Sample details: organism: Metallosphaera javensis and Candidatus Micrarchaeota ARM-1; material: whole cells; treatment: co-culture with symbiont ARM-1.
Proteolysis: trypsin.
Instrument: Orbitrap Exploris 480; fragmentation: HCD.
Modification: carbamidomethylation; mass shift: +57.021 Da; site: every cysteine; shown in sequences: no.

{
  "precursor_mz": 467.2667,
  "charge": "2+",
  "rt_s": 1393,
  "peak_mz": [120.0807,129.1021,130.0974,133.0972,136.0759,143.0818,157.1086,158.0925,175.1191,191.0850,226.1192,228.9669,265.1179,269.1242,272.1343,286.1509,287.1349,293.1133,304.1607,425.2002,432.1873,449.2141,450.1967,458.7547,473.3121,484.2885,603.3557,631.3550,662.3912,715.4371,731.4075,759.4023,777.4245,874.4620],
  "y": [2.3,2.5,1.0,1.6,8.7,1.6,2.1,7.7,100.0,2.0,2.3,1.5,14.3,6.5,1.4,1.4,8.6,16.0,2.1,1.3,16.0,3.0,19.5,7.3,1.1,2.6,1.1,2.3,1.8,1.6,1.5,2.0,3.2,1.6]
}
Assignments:
120.08: imm. F
157.11: y1-H2O
158.09: y1-NH3
175.12: y1
272.13: b2
286.15: y2-NH3
458.75: p-NH3^2
484.29: b4
603.36: a5
631.36: b5
662.39: y5
759.40: b6
777.42: y6
Assignment: RDIVFQR, 0.98
Modified residues: none
Chemical formula: C41H68N14O11
Bonds covered: 5 of 6
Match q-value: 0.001
Residues the ladder does not order: I3-V4